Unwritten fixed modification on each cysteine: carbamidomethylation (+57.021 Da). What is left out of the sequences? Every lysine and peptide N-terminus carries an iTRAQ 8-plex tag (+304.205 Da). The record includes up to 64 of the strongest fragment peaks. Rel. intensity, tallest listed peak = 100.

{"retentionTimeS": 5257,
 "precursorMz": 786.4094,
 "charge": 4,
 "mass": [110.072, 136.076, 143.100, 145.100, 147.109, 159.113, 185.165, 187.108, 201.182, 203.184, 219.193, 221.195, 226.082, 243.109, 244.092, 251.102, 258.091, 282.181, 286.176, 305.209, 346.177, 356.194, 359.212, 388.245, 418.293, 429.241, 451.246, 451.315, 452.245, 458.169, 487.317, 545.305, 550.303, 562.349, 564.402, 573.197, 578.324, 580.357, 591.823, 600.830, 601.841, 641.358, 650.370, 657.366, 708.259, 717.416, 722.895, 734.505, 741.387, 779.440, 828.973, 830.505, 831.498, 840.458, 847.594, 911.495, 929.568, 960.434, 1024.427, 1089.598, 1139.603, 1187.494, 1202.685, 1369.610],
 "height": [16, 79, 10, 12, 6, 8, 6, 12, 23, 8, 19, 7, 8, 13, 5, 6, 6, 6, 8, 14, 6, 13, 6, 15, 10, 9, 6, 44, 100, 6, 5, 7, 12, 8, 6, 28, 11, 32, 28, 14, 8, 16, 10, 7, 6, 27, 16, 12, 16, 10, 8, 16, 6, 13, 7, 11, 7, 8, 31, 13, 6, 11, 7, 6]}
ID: M(ox)PCAEDYLSVVLNQLCVLHEK
P(correct): 0.99
Alternatives: none found
Modifications: oxidation on M1
Mass error: -1.2 ppm
Matched intensity: 63%
Bond coverage: 13 of 20
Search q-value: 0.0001
Species: Homo sapiens
Observed mass: 3141.608 Da
Order not fixed by the main ion series: P2-D6, L8-V10, N13-Q14
Identified fragments:
| m/z | ion |
|---|---|
| 452.245 | b(1) |
| 136.076 | immonium Y |
| 451.315 | y(1) |
| 580.357 | y(2) |
| 1024.427 | b(6) |
| 573.197 | int PCAED |
| 717.416 | y(3) |
| 110.072 | immonium H |
| 830.505 | y(4) |
| 722.895 | y(9)^2 |
| 305.209 | intact tag |
| 1089.598 | y(6) |
| 243.109 | int NQ |
| 356.194 | int LNQ |
| 187.108 | int SV |
| 1187.494 | b(7) |
| 779.440 | y(10)^2 |
| 601.841 | y(7)^2 |
| 159.113 | int SV-CO |
| 960.434 | b(6)-CH4SO |
| 562.349 | y(2)-H2O |
| 828.973 | y(11)^2 |
| 286.176 | int SVV |
| 545.305 | y(6)^2 |
| 1202.685 | y(7) |
| 929.568 | y(5) |
| 657.366 | y(8)-NH3^2 |
| 258.091 | int PC |
| 458.169 | int PCAE |
| 1369.610 | b(9)-H2O |
| 359.212 | y(3)^2 |

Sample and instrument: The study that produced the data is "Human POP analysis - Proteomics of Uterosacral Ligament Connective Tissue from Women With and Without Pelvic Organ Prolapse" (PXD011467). Taxonomy: Homo sapiens. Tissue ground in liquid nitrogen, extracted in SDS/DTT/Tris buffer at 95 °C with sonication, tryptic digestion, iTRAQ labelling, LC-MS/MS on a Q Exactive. Recorded for this sample: material: uterosacral ligament connective tissue. Digestion: trypsin. Which instrument? Q Exactive.